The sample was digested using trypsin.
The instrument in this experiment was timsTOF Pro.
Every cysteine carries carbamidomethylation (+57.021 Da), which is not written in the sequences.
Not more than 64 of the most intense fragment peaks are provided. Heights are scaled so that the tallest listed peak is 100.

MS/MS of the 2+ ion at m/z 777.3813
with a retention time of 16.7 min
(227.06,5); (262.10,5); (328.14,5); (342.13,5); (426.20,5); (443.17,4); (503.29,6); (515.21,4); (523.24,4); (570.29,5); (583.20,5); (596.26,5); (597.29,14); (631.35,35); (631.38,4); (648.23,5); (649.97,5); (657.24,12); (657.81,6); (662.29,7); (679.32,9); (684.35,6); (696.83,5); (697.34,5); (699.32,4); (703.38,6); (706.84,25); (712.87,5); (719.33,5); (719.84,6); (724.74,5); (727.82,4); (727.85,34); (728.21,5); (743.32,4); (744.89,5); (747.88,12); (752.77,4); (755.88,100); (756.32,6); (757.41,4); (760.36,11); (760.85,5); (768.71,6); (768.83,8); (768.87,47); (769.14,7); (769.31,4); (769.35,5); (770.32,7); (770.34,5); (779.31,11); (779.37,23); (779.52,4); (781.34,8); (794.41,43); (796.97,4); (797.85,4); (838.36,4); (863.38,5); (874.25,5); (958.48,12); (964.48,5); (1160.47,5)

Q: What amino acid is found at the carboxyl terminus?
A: That is arginine (R).

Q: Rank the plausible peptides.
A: VPNDK[+43.0058]YYGAQTVR
Confidence: 0.90

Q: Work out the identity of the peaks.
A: {"prec-17^2+": 768.87, "y7": 794.41, "y6": 631.35, "y12^2+": 727.85, "b5": 597.29, "b6": 760.36, "y11^2+": 679.32, "y4": 503.29, "y12-17^2+ isotope": 719.84, "b4": 426.20, "y12-17^2+": 719.33, "b6-17": 743.32}

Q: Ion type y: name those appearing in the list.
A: y4, y6, y7, y11 and y12.